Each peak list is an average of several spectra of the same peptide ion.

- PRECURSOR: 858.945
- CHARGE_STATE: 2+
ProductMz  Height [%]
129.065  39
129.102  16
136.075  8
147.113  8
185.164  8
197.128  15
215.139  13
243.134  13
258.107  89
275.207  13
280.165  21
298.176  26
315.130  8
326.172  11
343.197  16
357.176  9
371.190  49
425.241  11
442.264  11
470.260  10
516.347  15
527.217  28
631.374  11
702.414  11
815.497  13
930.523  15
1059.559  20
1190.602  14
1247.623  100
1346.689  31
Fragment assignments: 129.065 -> b2; 129.102 -> y1-H2O; 147.113 -> y1; 215.139 -> internal EL-CO; 243.134 -> internal EL; 258.107 -> b3; 275.207 -> y2; 315.130 -> internal ADQ; 343.197 -> a4; 357.176 -> internal DQI; 371.190 -> b4; 442.264 -> a5; 470.260 -> b5; 516.347 -> y4; 631.374 -> y5; 702.414 -> y6; 815.497 -> y7; 930.523 -> y8; 1059.559 -> y9; 1190.602 -> y10; 1247.623 -> y11; 1346.689 -> y12
Candidate peptides:
  GAELVGMEDLADQIKK | firm, 99%
Modified residues: none
Molecular formula: C73H125N19O26S
Calculated mass: 1715.8764 Da
Cleavages seen: 13 of 15

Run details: Sample from Escherichia coli. Fragmentation | HCD.